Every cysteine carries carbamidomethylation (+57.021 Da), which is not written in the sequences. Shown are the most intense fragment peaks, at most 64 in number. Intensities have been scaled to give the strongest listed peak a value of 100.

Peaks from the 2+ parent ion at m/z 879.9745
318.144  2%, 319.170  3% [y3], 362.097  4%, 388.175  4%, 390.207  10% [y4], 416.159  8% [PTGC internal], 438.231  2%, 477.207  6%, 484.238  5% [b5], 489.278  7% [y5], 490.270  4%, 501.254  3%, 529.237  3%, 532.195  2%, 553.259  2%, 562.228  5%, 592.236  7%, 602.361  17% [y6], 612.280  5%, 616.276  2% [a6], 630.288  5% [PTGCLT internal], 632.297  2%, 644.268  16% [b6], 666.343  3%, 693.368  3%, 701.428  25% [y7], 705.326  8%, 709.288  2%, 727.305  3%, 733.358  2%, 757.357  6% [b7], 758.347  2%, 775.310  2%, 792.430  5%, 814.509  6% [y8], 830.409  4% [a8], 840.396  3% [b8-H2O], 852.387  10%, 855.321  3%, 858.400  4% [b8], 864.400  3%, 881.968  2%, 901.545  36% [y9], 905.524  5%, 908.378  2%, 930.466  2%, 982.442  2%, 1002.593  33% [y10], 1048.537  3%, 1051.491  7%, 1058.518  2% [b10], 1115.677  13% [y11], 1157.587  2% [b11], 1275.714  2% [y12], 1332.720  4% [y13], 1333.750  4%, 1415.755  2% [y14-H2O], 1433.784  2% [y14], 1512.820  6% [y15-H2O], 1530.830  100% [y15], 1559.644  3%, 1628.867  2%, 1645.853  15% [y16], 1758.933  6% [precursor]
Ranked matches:
1. LDPTGCLTSLVLVASGR, 0.99
Modified residues: only the fixed ones; Calculated mass: 1757.9346 Da; Explained intensity: 73%; Bonds covered: 14 of 16; Protein's organism: Mus musculus

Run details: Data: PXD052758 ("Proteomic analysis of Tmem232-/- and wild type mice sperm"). Source organism: Mus musculus. Conditions of this sample: material: sperm from caudal epididymis; time: 8 weeks old; multiplexed genotypes: Tmem232 knockout and wild type. Proteolytic enzyme: trypsin. For these measurements the instrument was timsTOF Pro. The software merged each recognised isotope cluster into one peak at charge 1.